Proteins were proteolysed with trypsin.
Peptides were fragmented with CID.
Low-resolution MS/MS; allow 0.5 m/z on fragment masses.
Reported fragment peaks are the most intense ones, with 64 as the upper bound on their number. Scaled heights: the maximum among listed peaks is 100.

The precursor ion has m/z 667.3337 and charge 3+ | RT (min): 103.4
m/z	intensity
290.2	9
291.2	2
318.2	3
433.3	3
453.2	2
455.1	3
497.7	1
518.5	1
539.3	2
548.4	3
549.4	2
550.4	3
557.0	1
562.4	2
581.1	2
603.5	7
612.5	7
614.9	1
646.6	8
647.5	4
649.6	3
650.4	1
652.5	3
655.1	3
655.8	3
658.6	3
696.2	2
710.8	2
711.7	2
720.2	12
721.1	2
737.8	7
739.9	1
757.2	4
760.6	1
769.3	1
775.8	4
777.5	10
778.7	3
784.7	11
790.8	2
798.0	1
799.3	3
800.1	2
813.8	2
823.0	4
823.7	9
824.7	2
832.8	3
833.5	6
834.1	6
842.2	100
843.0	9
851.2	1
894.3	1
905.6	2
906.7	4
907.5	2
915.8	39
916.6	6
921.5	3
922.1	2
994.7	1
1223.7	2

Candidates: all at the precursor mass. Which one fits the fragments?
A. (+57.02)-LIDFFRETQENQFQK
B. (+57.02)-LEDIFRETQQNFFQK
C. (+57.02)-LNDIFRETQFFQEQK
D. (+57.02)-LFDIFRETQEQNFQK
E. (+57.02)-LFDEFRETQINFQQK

Pick E, (+57.02)-LFDEFRETQINFQQK.

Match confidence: very likely
Peak annotations: 550.4 y4 | 777.5 y6 | 646.6 y10²⁺ | 720.2 y11²⁺ | 784.7 y12²⁺ | 842.2 y13²⁺ | 915.8 y14²⁺ | 318.2 b2 | 433.3 b3 | 548.4 b8²⁺ | 612.5 b9²⁺ | 603.5 b9-H2O²⁺ | 290.2 a2 | 778.7 y6 iso1